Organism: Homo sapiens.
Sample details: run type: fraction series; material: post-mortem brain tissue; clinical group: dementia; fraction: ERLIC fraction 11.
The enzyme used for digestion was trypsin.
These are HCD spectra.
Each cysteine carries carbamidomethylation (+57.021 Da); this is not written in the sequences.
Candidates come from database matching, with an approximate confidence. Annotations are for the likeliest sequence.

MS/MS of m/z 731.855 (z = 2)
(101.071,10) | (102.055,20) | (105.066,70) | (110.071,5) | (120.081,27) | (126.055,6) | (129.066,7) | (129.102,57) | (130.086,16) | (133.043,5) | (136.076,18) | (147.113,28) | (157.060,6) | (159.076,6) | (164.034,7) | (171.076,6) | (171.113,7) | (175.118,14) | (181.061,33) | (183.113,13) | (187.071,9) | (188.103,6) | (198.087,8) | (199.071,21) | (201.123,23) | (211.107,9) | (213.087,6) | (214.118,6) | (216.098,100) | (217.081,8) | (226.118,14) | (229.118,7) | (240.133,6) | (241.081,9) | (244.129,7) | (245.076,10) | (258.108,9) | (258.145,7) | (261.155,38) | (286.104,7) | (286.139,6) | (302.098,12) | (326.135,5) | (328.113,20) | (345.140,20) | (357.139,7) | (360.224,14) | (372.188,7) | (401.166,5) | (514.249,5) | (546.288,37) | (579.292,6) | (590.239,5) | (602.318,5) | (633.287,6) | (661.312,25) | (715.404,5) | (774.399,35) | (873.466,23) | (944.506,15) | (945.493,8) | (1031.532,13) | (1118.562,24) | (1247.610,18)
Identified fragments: y1 = 147.113; y2 = 261.155; y3 = 360.224; y5 = 546.288; y6 = 661.312; y7 = 774.399; y8 = 873.466; y9 = 944.506; y10 = 1031.532; y11 = 1118.562; y12 = 1247.610; b2 = 216.098; b3 = 345.140; b6 = 590.239; y1-H2O = 129.102; y1-NH3 = 130.086; y2-NH3 = 244.129; b2-H2O = 198.087; b2-NH3 = 199.071; b3-NH3 = 328.113; a2 = 188.103; int SA = 159.076; int AV = 171.113; int GE = 187.071; int LN[Deamidated]-CO = 201.123; int VN = 214.118; int ES = 217.081; int LN[Deamidated] = 229.118; int SAV-H2O = 240.133; int QE = 258.108; int SAV = 258.145; int LN[Deamidated]G = 286.139; int N[Deamidated]GE = 302.098; int N[Deamidated]GEV = 401.166; Imm-Q = 101.071; Imm-E = 102.055
Candidate: SQESSAVLN[Deamidated]GEVNK (confidence 0.99)
PTMs: deamidation on N9 | Matched intensity: 67% | Cleavages seen: 11 of 13 | Measured neutral mass: 1461.695 Da